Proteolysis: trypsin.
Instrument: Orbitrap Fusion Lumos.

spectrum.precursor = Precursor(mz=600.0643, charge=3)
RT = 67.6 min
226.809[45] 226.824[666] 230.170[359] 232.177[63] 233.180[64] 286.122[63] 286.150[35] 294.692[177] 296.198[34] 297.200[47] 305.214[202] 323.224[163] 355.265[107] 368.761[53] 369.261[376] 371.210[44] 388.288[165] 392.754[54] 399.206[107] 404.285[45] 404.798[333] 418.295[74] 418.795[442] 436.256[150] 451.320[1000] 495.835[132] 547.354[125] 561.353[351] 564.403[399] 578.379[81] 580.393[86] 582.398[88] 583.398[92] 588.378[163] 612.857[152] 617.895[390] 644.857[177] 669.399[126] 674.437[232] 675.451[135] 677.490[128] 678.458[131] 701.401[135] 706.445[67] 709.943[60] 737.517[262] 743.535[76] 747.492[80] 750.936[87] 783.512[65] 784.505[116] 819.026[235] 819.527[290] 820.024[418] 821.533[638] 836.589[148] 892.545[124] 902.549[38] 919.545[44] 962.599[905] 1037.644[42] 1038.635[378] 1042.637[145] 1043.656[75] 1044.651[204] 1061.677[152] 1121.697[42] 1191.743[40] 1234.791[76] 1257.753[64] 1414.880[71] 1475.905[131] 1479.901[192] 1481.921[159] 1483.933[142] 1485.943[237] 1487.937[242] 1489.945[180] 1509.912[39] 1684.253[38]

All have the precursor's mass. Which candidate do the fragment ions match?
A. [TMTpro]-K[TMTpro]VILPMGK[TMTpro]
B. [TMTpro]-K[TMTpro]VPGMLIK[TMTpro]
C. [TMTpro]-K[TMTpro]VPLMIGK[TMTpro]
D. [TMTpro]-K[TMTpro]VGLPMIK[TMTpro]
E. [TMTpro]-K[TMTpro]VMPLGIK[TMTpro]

The answer is [TMTpro]-K[TMTpro]VPGMLIK[TMTpro], option B.

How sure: 99%
Peak assignments: 451.320 y1 | 564.403 y2 | 677.490 y3 | 962.599 y6 | 1061.677 y7 | 737.517 b1 | 369.261 b1²⁺ | 836.589 b2 | 418.795 b2²⁺ | 495.835 b4²⁺ | 1121.697 b5 | 561.353 b5²⁺ | 1234.791 b6 | 617.895 b6²⁺ | 674.437 b7²⁺ | 1044.651 y7-NH3 | 286.122 int(PGM) | 399.206 int(PGML) | 305.214 whole tag